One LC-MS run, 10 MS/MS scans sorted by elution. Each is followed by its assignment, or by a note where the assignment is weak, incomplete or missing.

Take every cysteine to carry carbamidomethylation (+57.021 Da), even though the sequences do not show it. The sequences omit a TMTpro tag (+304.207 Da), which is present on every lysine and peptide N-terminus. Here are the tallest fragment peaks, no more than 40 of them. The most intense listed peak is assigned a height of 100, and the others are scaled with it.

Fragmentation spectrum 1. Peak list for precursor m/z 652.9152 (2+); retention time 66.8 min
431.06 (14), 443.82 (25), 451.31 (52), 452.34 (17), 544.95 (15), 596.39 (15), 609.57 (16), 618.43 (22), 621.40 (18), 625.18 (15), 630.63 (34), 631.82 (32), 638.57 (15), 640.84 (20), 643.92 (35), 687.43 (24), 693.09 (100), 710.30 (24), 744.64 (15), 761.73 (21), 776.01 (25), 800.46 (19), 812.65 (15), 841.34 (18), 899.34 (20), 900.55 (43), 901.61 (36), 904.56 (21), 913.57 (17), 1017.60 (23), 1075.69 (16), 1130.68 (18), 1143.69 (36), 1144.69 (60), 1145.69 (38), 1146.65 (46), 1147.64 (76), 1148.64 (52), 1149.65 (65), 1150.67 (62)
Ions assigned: 618.43: b3; 643.92: prec-H2O^2; 687.43: y7; 800.46: y8; 904.56: b7; 913.57: y9; 1017.60: b8; 1130.68: b9
Peptide call: SLLGGTALLR (good, 90%)
Organism: Homo sapiens

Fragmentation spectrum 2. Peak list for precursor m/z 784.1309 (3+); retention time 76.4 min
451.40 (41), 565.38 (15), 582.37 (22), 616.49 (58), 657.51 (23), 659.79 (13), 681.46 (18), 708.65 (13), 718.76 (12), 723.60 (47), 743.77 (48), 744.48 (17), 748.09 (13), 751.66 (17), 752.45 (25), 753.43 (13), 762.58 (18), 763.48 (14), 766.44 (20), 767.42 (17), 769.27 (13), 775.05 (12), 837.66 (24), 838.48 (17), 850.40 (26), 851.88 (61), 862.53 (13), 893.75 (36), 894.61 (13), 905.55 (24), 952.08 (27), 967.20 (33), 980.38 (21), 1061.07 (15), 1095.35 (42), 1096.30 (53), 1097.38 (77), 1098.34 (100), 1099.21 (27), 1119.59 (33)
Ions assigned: 451.40: y1; 616.49: y8^2; 723.60: y10^2; 837.66: y12^2; 905.55: b5; 967.20: y14^2; 1119.59: b7
Peptide call: ICVLDVDLQGVRNIK (good, 90%)
Organism: Homo sapiens

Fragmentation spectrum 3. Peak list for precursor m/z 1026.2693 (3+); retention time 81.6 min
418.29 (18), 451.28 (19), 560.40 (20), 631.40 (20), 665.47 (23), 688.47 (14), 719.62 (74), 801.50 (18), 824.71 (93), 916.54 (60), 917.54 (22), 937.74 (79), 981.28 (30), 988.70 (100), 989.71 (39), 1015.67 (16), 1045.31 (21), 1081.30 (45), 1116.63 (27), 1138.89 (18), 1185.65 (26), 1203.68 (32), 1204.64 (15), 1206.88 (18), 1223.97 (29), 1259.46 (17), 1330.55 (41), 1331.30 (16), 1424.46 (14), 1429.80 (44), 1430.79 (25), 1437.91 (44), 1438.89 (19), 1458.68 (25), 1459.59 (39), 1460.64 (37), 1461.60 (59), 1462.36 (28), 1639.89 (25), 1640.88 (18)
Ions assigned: 418.29: b1; 451.28: y1; 560.40: b3; 631.40: b4; 665.47: y3; 688.47: b5; 719.62: y10^2; 801.50: b6; 824.71: y12^2; 916.54: b7; 917.54: b7 M+1; 937.74: y14^2; 981.28: y15^2; 988.70: y6; 989.71: y6 M+1; 1015.67: b8; 1045.31: b18^2; 1081.30: y17^2; 1116.63: b9; 1138.89: y18^2; 1185.65: b10-H2O; 1203.68: b10; 1204.64: b10 M+1; 1206.88: b21^2; 1223.97: y20^2; 1259.46: y21^2; 1330.55: y23^2; 1429.80: b12; 1430.79: b12 M+1; 1437.91: y10; 1438.89: y10 M+1; 1639.89: b14; 1640.88: b14 M+1
Peptide call: IAAAGLDVTSPEPLPTNHPLLTLK (firm, 99%)
Organism: Homo sapiens

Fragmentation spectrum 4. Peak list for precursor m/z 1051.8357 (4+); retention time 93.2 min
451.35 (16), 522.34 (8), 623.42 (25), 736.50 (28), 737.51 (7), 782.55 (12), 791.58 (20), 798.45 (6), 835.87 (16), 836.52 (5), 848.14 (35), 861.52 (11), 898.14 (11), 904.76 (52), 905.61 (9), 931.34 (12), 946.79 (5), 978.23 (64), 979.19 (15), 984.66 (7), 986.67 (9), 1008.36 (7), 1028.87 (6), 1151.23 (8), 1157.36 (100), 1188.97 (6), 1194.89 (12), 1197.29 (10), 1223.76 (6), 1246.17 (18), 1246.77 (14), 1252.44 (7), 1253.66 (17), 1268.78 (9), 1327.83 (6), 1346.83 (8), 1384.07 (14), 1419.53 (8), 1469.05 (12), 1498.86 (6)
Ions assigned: 451.35: y1; 522.34: y2; 623.42: y3; 736.50: y4; 737.51: y4 M+1; 791.58: b13^2; 848.14: b14^2; 861.52: b6; 904.76: b15^2; 978.23: b16^2; 1246.77: y21-H2O^2; 1268.78: y9; 1384.07: b24^2; 1419.53: b25^2; 1469.05: b26^2
Peptide call: GITSVVPSHQATVLLFEPSNGTLLAVM[Oxidation]DGNVITAK (good, 90%)
Organism: Homo sapiens

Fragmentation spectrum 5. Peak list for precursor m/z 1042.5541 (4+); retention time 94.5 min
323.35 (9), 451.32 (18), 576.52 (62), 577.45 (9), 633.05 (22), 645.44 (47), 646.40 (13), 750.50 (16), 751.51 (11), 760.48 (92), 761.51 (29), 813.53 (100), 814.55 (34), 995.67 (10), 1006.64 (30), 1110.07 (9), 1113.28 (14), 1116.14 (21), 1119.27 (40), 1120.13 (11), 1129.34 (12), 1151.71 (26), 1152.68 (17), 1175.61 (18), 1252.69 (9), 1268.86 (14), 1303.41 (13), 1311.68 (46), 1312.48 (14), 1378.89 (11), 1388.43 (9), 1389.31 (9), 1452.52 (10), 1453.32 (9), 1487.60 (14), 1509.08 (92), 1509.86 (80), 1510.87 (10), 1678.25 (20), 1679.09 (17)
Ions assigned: 323.35: y3^2; 451.32: y1; 576.52: y8^2; 633.05: y9^2; 645.44: y3; 646.40: y3 M+1; 760.48: b5; 761.51: b5 M+1; 813.53: y5; 814.55: y5 M+1; 1151.71: y8; 1152.68: y8 M+1; 1252.69: b19^2; 1303.41: b20^2; 1388.43: b22^2; 1452.52: b23^2; 1509.08: b24^2; 1678.25: b27^2
Peptide call: AGEVVPPAM[Oxidation]YQFSQYVCQQTGLQIPQLPAPPK (tentative, 60%)

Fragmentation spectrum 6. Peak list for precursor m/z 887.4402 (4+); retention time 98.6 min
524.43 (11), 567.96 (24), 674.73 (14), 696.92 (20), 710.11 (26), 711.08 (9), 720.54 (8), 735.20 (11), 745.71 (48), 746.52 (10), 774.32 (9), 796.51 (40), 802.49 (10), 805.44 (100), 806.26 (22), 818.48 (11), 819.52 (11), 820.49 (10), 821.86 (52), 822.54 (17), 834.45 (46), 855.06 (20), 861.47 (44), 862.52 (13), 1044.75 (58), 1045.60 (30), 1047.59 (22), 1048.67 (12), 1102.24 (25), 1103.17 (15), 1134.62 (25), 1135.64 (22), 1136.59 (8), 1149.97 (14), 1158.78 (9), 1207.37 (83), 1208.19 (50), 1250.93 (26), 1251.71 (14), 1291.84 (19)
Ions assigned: 696.92: y15^3; 720.54: y10^2; 735.20: y16^3; 805.44: y18^3; 834.45: y19^3; 861.47: b5; 862.52: b5 M+1; 1044.75: y15^2; 1047.59: b6; 1048.67: b6 M+1; 1102.24: y16^2; 1134.62: b7; 1135.64: b7 M+1; 1158.78: y17^2; 1207.37: y18^2; 1250.93: y19^2
Peptide call: LLCVAWSPLDPDCIYSGADDFCVHK (good, 90%)
Organism: Homo sapiens

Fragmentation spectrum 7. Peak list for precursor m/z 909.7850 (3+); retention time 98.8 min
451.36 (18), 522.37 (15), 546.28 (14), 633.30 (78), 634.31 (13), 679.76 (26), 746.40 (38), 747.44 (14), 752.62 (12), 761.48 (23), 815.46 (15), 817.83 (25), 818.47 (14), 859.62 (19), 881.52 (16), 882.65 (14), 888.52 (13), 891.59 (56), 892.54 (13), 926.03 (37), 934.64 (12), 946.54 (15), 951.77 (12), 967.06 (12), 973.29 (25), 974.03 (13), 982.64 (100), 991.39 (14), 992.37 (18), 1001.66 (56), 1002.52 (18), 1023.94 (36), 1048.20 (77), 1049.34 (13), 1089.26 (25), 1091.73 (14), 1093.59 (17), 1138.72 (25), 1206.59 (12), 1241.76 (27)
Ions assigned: 546.28: y5; 633.30: y6; 634.31: y6 M+1; 746.40: y7; 747.44: y7 M+1; 815.46: b4; 817.83: b10^2; 859.62: y8; 891.59: b11^2; 926.03: b12-H2O^2; 946.54: y9; 982.64: b13-H2O^2; 991.39: b13^2; 1001.66: b5; 1002.52: b5 M+1; 1048.20: b14^2; 1091.73: b15^2; 1093.59: y10; 1206.59: y11; 1241.76: b18^2
Peptide call: ALYYWNNEYIM[Oxidation]SLISDNAAR (good, 90%)
Organism: Homo sapiens

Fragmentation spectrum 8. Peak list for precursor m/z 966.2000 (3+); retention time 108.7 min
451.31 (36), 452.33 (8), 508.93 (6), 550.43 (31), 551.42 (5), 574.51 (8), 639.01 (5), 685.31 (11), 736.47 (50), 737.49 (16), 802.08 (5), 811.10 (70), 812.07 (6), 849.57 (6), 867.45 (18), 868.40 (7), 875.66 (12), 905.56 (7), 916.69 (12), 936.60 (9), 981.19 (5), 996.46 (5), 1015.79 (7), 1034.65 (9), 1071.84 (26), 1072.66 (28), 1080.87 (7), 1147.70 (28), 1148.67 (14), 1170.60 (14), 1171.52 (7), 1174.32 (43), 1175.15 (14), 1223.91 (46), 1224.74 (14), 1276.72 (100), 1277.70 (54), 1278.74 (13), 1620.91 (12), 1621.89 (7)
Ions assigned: 451.31: y1; 452.33: y1 M+1; 550.43: y2; 551.42: y2 M+1; 574.51: b7^2; 639.01: b8^2; 736.47: y3; 737.49: y3 M+1; 802.08: y11-H2O^2; 811.10: y11^2; 849.57: y4; 875.66: y12^2; 916.69: b13^2; 936.60: y5; 981.19: b14^2; 1034.65: b6; 1147.70: b7; 1148.67: b7 M+1; 1174.32: b17^2; 1223.91: b18^2; 1276.72: b8; 1277.70: b8 M+1; 1620.91: y11; 1621.89: y11 M+1
Peptide call: LLCETLLEPGCQLESLWVK (good, 90%)
Organism: Homo sapiens

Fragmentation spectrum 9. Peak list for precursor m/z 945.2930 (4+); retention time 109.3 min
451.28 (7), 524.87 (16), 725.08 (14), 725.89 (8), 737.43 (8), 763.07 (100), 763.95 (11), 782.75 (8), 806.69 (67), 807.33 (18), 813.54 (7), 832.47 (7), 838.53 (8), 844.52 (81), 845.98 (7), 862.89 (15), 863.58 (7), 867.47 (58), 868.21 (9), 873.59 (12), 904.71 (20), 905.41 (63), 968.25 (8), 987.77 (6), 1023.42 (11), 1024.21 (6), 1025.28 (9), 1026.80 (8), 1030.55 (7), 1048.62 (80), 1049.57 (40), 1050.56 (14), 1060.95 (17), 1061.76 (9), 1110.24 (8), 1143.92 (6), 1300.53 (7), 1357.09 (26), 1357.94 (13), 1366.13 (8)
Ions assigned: 451.28: y1; 524.87: y7^2; 725.08: b7^2; 737.43: y4; 782.75: b8^2; 838.53: y5; 867.47: y13^2; 987.77: b12^2; 1023.42: b13^2; 1030.55: y7-H2O; 1048.62: y7; 1049.57: y7 M+1; 1143.92: b15^2; 1357.09: b19-H2O^2; 1366.13: b19^2
Peptide call: EIIEVQKDPEALAQLMLSIPLTNDGK (good, 90%)
Organism: Homo sapiens

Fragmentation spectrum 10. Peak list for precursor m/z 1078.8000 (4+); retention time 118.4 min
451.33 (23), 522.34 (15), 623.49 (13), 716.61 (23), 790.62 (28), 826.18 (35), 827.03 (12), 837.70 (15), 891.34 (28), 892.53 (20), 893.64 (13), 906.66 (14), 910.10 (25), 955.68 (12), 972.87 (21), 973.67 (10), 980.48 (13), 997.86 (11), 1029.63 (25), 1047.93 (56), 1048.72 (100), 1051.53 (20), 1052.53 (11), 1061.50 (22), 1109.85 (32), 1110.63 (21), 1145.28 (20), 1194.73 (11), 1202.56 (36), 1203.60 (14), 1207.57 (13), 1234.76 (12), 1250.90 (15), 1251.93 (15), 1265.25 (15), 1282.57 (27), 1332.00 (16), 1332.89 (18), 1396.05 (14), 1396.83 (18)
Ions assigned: 451.33: y1; 522.34: y2; 623.49: y3; 790.62: b11^2; 826.18: b12^2; 955.68: b14^2; 980.48: y6; 1047.93: b16^2; 1109.85: y16^2; 1145.28: y17^2; 1202.56: y18^2 or b19-H2O^2; 1251.93: y19^2; 1332.00: y20^2 or b21^2; 1396.05: y22^2
Peptide call: LFTLIEVECLGACVNAPMVQINDNYYEDLTAK (good, 90%)
Organism: Homo sapiens

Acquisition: The sample under study is from Homo sapiens. Recorded for this sample: material: retina (macular punch inferior to fovea); mixed in multiplex: post-mortem interval 12 h and 18 h, 7 donors; fraction: high pH fraction 32% acetonitrile. The digestion used trypsin. The spectra come from Orbitrap Eclipse, and fragmentation was by CID. Fragment tolerance: 0.5 m/z.